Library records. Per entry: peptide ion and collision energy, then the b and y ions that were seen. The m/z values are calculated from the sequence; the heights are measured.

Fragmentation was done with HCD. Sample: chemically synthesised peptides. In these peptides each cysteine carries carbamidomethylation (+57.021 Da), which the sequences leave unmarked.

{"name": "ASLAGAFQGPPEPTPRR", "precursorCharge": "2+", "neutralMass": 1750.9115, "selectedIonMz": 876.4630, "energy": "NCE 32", "productMz": [159.0764, 175.1190, 272.1605, 343.1976, 400.2191, 428.2728, 471.2562, 475.2643, 503.7751, 567.8044, 618.3246, 626.3733, 641.3386, 676.8571, 705.3679, 740.8864, 746.3832, 797.4285, 803.4046, 840.9445, 852.4686, 900.4574, 949.5214, 1006.5428, 1126.5527, 1134.6014, 1281.6698, 1324.6532, 1409.7284, 1577.8070], "y": [9, 100, 26, 16, 25, 23, 26, 16, 13, 14, 14, 92, 18, 12, 28, 29, 14, 21, 22, 13, 13, 4, 35, 35, 20, 10, 10, 6, 9, 19], "label": ["b2", "y1", "b3", "b4", "b5", "y3", "b6", "y8++", "y9++", "y10++", "b7", "y5", "y11++", "y12++", "y13++", "y14++", "b8", "y15++", "b9", "y16++", "y7", "b10", "y8", "y9", "b12", "y10", "y11", "b14", "y13", "b16"]}

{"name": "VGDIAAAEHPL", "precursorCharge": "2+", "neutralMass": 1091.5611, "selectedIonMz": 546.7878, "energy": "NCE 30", "productMz": [132.1019, 157.0972, 229.1547, 272.1241, 366.2136, 385.2082, 411.2294, 456.2453, 495.2562, 527.2824, 566.2933, 598.3195, 637.3304, 708.3675, 821.4516, 864.4210, 936.4785, 993.5000], "y": [1, 14, 18, 97, 17, 9, 5, 9, 9, 3, 25, 1, 61, 100, 14, 3, 13, 28], "label": ["y1", "b2", "y2", "b3", "y3", "b4", "y8++", "b5", "y4", "b6", "y5", "b7", "y6", "y7", "y8", "b9", "y9", "y10"]}

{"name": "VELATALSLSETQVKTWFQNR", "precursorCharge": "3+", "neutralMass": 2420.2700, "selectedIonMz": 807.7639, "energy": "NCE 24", "productMz": [175.1190, 229.1183, 342.2024, 413.2395, 490.2591, 514.2871, 564.2889, 585.3243, 603.8226, 654.3464, 698.4083, 718.8677, 750.3682, 762.3837, 785.4404, 818.9257, 851.4158, 862.4418, 918.9838, 954.5023, 979.5108, 1005.0262, 1040.5447, 1078.5792, 1097.0868, 1161.6080, 1523.7601], "y": [3, 79, 38, 17, 5, 6, 6, 15, 3, 5, 8, 8, 5, 30, 6, 26, 6, 76, 74, 58, 8, 100, 73, 3, 73, 8, 2], "label": ["y1", "b2", "b3", "b4", "y7++", "b5", "y4", "b6", "y9++", "y10++", "b7", "y11++", "y5", "y12++", "b8", "y13++", "y6", "y14++", "y15++", "y16++", "y7", "y17++", "y18++", "y8", "y19++", "y20++", "y12"]}

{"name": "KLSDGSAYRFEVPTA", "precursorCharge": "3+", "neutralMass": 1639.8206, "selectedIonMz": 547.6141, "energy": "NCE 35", "productMz": [191.1026, 242.1863, 288.1554, 329.2183, 444.2453, 489.7538, 501.2667, 563.2880, 588.2988, 627.8093, 659.3359, 663.3348, 677.3435, 725.8699, 776.3937, 1197.5898, 1254.6113], "y": [13, 10, 35, 2, 8, 5, 1, 5, 2, 100, 2, 42, 73, 3, 4, 1, 3], "label": ["y2", "b2", "y3", "b3", "b4", "b9++", "b5", "b10++", "b6", "b11++", "b7", "y6", "b12++", "b13++", "b14++", "y11", "b11"]}

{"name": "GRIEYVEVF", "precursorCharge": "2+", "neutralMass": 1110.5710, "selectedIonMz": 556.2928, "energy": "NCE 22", "productMz": [166.0863, 265.1547, 359.6978, 394.1973, 424.2191, 456.2565, 473.7533, 619.3198, 718.3882, 847.4308, 946.4993], "y": [44, 22, 4, 3, 28, 2, 21, 4, 17, 100, 61], "label": ["y1", "y2", "b6++", "y3", "b7++", "b4", "b8++", "b5", "b6", "b7", "b8"]}

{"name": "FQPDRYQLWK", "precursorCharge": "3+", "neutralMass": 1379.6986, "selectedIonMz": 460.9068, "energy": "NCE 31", "productMz": [147.1128, 276.1343, 333.1921, 446.2762, 447.2532, 504.7667, 553.2931, 617.3224, 737.3981, 1008.5261], "y": [13, 13, 12, 3, 7, 2, 100, 2, 1, 1], "label": ["y1", "b2", "y2", "y3", "y6++", "y7++", "y8++", "y9++", "y5", "y7"]}

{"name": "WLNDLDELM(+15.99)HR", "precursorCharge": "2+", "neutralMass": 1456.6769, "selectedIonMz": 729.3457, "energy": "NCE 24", "productMz": [175.1190, 300.1707, 312.1779, 414.2136, 459.2133, 522.7426, 529.2405, 572.2973, 579.7640, 636.3061, 642.3246, 701.3399, 757.3515, 816.3669, 886.3941, 929.4509, 999.4782, 1044.4779, 1146.5135, 1158.5208, 1271.6049, 1283.5725], "y": [12, 45, 17, 14, 16, 2, 25, 17, 100, 42, 12, 42, 13, 62, 4, 32, 4, 29, 4, 91, 9, 4], "label": ["y1", "b2", "y2", "b3", "y3", "y8++", "b4", "y4", "y9++", "y10++", "b5", "y5", "b6", "y6", "b7", "y7", "b8", "y8", "b9", "y9", "y10", "b10"]}

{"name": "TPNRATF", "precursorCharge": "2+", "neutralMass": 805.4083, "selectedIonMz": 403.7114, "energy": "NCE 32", "productMz": [166.0863, 199.1077, 235.1295, 267.1339, 270.6481, 321.1719, 353.1876, 469.2518, 494.2722, 540.2889, 608.3151, 641.3365, 705.3679], "y": [32, 6, 4, 8, 18, 3, 75, 8, 10, 23, 100, 7, 68], "label": ["y1", "b2", "b4++", "y2", "b5++", "b6++", "y6++", "b4", "y4", "b5", "y5", "b6", "y6"]}

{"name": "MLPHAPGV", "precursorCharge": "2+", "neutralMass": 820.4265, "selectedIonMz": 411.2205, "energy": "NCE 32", "productMz": [118.0863, 175.1077, 240.1254, 245.1318, 272.1605, 289.1583, 343.1976, 479.2435, 480.2565, 550.2806, 577.3093, 690.3933, 704.3549], "y": [19, 10, 2, 32, 77, 4, 86, 7, 27, 13, 100, 10, 6], "label": ["y1", "y2", "b4++", "b2", "y3", "y6++", "y4", "b4", "y5", "b5", "y6", "y7", "b7"]}

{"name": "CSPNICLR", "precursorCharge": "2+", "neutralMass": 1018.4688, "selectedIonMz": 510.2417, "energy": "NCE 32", "productMz": [175.1190, 248.0699, 288.2030, 386.7104, 430.2263, 448.2337, 561.3177, 675.3607, 772.4134, 859.4454], "y": [8, 15, 4, 37, 2, 15, 15, 20, 100, 7], "label": ["y1", "b2", "y2", "y6++", "y7++", "y3", "y4", "y5", "y6", "y7"]}

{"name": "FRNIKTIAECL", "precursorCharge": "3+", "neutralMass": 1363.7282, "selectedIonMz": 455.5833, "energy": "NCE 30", "productMz": [132.1019, 292.1326, 304.1768, 330.2030, 380.7269, 418.2197, 437.2689, 472.7874, 531.3038, 537.3087, 617.3240, 659.3987, 760.4464, 873.5305, 944.5676], "y": [100, 43, 6, 3, 15, 11, 27, 33, 46, 53, 21, 29, 8, 9, 5], "label": ["y1", "y2", "b2", "b5++", "b6++", "b3", "b7++", "b8++", "b4", "b9++", "b10++", "b5", "b6", "b7", "b8"]}